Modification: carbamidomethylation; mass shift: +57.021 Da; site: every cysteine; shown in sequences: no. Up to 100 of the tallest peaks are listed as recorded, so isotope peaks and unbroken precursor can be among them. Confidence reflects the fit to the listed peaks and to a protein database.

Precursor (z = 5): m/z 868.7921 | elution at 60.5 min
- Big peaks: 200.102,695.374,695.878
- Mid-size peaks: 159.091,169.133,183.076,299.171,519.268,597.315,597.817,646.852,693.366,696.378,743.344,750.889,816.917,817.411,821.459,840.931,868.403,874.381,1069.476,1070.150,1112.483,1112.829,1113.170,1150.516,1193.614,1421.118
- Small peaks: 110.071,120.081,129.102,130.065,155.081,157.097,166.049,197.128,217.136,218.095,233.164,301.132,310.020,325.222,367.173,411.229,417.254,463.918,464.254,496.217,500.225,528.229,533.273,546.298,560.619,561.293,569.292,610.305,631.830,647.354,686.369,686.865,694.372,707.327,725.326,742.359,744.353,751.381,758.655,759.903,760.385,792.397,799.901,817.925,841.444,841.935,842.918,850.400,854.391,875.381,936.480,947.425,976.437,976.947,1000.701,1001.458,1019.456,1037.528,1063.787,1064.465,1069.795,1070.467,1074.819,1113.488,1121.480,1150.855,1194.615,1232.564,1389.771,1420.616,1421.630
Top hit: (ac)-VGSWNMLESAAHPGWFICTSCNCNEPVGVTDKFENRK (probable)
Chemical formula: C187H279N53O59S4
Error: -2.4 ppm
Taxon: Homo sapiens
Measured neutral mass: 4338.924 Da
Order taken from the database: V1-C23, G28-V29, N35-K37
Assignments: 110.071 immonium H, 120.081 immonium F, 129.102 y1-H2O, 159.091 immonium W, 367.173 internal-SAAH, 411.229 y6++, 417.254 y3, 463.918 y12+++, 464.254 y12+++ M+1, 519.268 y8++, 546.298 y4, 569.292 internal-PVGVTD, 597.315 y10++, 597.817 y10++ M+1, 646.852 y11++, 647.354 y11++ M+1, 686.369 y12-H2O++, 686.865 y12-H2O++ M+1, 693.366 y5, 694.372 y5 M+1, 695.374 y12++, 695.878 y12++ M+1, 696.378 y12++ M+2, 750.889 y13-H2O++, 751.381 y13-NH3++, 759.903 y13++, 816.917 y14++, 821.459 y6, 936.480 y7, 1037.528 y8, 1193.614 y10, 1194.615 y10 M+1

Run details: The material is from Homo sapiens. Frag. method: HCD.